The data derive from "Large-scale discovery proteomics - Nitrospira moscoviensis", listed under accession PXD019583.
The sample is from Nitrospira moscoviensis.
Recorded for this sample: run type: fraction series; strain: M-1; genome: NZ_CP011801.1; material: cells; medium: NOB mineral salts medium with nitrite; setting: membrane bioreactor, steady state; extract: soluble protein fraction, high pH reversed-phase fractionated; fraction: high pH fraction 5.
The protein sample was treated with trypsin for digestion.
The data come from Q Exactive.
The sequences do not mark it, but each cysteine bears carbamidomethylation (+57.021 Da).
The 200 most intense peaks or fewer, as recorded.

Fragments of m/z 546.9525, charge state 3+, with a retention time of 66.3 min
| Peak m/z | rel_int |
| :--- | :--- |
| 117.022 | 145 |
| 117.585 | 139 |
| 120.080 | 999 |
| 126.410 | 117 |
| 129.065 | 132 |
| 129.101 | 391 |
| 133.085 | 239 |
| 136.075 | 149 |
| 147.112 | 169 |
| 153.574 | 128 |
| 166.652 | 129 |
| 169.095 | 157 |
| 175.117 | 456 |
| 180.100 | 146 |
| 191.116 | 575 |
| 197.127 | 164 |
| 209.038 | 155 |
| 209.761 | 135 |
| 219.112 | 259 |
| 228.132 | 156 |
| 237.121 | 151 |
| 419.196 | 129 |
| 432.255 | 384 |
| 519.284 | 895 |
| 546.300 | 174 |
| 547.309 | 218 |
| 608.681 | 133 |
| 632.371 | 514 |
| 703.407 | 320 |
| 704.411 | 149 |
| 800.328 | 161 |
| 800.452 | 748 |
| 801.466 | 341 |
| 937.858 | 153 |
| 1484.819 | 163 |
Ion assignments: 175.117 -> y_1+ +R; 432.255 -> y_4+ +GTV; 519.284 -> y_5+ +S; 632.371 -> y_6+ +L; 703.407 -> y_7+ +A; 800.452 -> y_8+ +P; 219.112 -> b_2+ +AF; 191.116 -> a_2+; 129.065 -> internal-GA; 169.095 -> internal-PA; 228.132 -> internal-GAV; 120.080 -> immonium F; 136.075 -> immonium Y; 704.411 -> y_7+ isotope
Ranked matches:
1. AFTYGAVEPALSGTVR 90%
Elemental formula: C74H115N19O23; Error: -3.4 ppm; Protein: Nucleotide-binding protein NITMOv2_0611 (NITMOv2_0611, A0A0K2G8W6); Location: 81-96; Neutral mass: 1637.836 Da